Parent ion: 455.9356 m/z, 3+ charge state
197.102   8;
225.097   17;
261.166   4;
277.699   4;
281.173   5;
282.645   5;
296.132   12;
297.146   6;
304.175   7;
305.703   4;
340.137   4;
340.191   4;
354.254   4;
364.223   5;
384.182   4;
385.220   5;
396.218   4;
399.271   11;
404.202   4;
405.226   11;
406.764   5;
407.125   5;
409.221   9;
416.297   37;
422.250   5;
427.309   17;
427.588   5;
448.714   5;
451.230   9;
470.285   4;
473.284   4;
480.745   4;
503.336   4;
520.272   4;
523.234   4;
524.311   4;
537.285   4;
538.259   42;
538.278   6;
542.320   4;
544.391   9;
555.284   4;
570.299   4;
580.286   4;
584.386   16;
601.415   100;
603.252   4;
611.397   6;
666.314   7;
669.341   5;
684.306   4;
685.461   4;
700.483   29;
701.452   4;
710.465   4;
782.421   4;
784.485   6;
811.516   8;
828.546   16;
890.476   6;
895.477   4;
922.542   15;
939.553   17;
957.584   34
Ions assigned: 197.102 [a2]; 225.097 [b2]; 296.132 [b3]; 399.271 [y3-17]; 409.221 [b4]; 416.297 [y3]; 451.230 [internal HAIE]; 470.285 [y8-18^2]; 538.259 [b5]; 544.391 [y4]; 584.386 [y5-17]; 601.415 [y5]; 666.314 [b6]; 700.483 [y6]; 811.516 [y7-17]; 828.546 [y7]; 957.584 [y8]
Peptide: SHAIEQVGKKLR
Match probability: 99%
Runners-up: n/a
Matched intensity: 59%
Source protein: Ketol-acid reductoisomerase (NADP(+)) (ilvC, P58256)
Protein positions: 467-478
Neutral mass: 1364.785 Da

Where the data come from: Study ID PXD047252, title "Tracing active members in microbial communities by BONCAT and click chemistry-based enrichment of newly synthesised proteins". The study's record names Saccharomyces cerevisiae and Escherichia coli str. K-12 substr. W3110. The protease here was trypsin. The instrument in this experiment was Bruker Daltonics timsTOF series.